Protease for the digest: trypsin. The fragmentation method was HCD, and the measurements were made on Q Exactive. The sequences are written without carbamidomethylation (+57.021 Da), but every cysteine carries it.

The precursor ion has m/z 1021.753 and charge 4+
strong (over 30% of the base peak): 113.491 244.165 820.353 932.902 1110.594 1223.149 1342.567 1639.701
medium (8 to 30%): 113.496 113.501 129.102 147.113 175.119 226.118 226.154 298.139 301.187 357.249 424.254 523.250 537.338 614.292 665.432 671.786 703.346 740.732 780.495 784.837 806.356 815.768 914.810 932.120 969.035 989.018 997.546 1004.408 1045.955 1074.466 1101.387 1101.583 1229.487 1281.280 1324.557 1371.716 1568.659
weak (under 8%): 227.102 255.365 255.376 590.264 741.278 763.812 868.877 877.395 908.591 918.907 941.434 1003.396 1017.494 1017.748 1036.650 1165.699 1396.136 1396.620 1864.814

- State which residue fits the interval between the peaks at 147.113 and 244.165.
  Subtraction gives 97.052, which matches the residue mass of proline (P) (97.053).

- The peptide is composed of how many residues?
  Length: 38 residues.

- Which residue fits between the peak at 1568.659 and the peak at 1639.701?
  The gap is 71.042, which matches alanine (A), residue mass 71.037.

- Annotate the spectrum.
  147.113 [y1 +K]; 244.165 [y2 +P]; 357.249 [y3 +I]; 780.495 [y7]; 908.591 [y8 +K]; 1036.650 [y9 +Q]; 1165.699 [y10 +E]; 969.035 [y18++]; 997.546 [y19++ +G]; 1110.594 [y21++ +PE]; 740.732 [y21+++]; 1223.149 [y23++ +PQ]; 815.768 [y23+++]; 1371.716 [y26++ +PEA]; 914.810 [y26+++]; 741.278 [b7]; 1101.387 [b10 +CAE]; 1229.487 [b11 +K]; 1342.567 [b12 +L]; 671.786 [b12++]; 1568.659 [b14 +PE]; 784.837 [b14++]; 1639.701 [b15 +A]; 820.353 [b15++]; 868.877 [b16++ +P]; 1864.814 [b17 +Q]; 932.902 [b17++]; 1045.955 [b19++ +PE]; 1074.466 [b20++ +G]; 806.356 [b23+++ +PAT]; 1396.136 [b27++]; 129.102 [y1-H2O]; 226.154 [y2-H2O]; 1101.583 [y21-H2O++]; 1324.557 [b12-H2O]; 1017.494 [parent-NH3++++]; 226.118 [int. PQ]; 227.102 [int. PE]; 298.139 [int. PEA]; 424.254 [int. PLNV]; 523.250 [int. PEAPQ]; 537.338 [int. PLNVI]; 1017.748 [parent-NH3++++ 13C]

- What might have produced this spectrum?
  * GCTMGPHCAEKLPEAPQPEGPATSSSLQEQKPLNVIPK - 99%

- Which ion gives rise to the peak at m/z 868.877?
  m/z 868.877 is identified as b16++, representing the first 16 residues (GCTMGPHCAEKLPEAP), charge 2+.

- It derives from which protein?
  Integrin beta-1-binding protein 2 (ITGB1BP2, Q9UKP3), residues 58 to 95.

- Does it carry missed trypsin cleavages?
  After K11; 1 in total.